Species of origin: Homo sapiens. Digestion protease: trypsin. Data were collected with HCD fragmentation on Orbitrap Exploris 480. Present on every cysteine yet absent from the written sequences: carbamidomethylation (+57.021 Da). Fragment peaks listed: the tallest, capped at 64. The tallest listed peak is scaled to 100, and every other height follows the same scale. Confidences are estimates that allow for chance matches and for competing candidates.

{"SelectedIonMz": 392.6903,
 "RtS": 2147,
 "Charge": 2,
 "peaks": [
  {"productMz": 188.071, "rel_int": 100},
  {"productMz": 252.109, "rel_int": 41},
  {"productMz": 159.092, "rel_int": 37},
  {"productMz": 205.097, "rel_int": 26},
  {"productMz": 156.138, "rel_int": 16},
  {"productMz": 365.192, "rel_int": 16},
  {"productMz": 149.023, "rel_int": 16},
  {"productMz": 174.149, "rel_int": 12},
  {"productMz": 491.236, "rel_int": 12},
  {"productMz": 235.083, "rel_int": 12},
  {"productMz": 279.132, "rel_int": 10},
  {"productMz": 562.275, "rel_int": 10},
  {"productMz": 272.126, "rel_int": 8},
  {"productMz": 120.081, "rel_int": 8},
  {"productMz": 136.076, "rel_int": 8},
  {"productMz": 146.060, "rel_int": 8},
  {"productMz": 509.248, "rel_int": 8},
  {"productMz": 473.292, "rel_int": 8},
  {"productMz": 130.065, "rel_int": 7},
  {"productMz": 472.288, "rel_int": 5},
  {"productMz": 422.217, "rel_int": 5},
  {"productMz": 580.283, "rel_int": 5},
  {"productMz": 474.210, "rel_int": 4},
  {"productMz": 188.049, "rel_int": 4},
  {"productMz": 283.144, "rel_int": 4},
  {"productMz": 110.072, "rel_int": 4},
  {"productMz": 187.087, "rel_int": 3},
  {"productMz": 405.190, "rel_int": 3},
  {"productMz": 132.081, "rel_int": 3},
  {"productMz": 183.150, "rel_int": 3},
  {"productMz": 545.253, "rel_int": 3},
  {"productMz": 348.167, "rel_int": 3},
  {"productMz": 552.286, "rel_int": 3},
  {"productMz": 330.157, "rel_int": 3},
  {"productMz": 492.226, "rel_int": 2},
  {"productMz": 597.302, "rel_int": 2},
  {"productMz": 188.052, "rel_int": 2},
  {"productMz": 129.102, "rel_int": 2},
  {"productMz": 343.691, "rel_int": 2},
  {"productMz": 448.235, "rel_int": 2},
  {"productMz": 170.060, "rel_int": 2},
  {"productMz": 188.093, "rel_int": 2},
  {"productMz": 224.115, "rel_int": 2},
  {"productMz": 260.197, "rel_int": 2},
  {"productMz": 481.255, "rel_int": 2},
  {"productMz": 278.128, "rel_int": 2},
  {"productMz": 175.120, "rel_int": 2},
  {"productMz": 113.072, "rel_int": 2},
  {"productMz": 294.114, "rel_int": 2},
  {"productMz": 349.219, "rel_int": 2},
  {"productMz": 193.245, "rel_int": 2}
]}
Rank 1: NHLGSAW (confidence 98%)
Modifications: none
Elemental formula: C35H49N11O10
Mass error: -0.4 ppm
Backbone bonds with an ion: 5 of 6
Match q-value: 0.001
Protein match: Filaggrin (FLG, P20930)
Species: Homo sapiens
Precursor neutral mass: 783.366 Da
Peptide ends: one end was not made by the enzyme
Residues whose order the peaks leave open: N1-H2
Explained peaks:
immonium H 110.072
immonium W 159.092
y1-H2O 187.087
y1 205.097
a2 224.115
b2-NH3 235.083
b2 252.109
b3-NH3 348.167
b3 365.192
b4-NH3 405.190
b4 422.217
a5 481.255
b5-H2O 491.236
b5-NH3 492.226
b5 509.248
a6 552.286
b6-H2O 562.275
b6 580.283